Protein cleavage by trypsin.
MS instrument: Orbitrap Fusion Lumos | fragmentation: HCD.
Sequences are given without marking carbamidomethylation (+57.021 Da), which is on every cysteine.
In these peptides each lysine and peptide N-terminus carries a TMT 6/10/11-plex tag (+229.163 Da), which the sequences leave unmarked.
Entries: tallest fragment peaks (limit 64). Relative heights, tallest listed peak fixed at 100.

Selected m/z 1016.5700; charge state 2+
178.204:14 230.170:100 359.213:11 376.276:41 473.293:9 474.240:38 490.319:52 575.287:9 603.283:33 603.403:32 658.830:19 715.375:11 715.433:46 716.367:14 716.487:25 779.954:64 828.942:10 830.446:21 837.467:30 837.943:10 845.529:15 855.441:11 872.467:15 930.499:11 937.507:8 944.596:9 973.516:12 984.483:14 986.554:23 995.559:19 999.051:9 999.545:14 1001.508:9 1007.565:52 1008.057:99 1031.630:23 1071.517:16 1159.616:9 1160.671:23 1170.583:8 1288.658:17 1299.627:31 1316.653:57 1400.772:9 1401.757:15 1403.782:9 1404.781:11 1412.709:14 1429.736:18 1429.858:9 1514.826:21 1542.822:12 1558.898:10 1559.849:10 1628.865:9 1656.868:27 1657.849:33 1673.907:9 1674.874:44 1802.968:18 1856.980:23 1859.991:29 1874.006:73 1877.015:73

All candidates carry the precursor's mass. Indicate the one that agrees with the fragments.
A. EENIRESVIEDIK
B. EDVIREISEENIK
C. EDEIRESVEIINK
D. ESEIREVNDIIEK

C, namely EDEIRESVEIINK.

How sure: confident
Fragment assignments: y1 376.28; y2 490.32; y3 603.40; y4 716.49; y5 845.53; y6 944.60; y7 1031.63; y8 1160.67; y10 1429.86; y10^2 715.43; y11 1558.90; y11^2 779.95; y12^2 837.47; b1 359.21; b2 474.24; b3 603.28; b4 716.37; b5 872.47; b6 1001.51; b9 1316.65; b9^2 658.83; b10 1429.74; b10^2 715.38; b11 1542.82; b12 1656.87; b12^2 828.94; y2-NH3 473.29; b5-NH3 855.44; b6-NH3 984.48; b7-NH3 1071.52; b8-NH3 1170.58; b9-NH3 1299.63; b10-NH3 1412.71; a3 575.29; a6 973.52; a9 1288.66; a11 1514.83; a12 1628.87; prec-H2O^2 1007.57; prec-NH3^2 1008.06; tag ion 230.17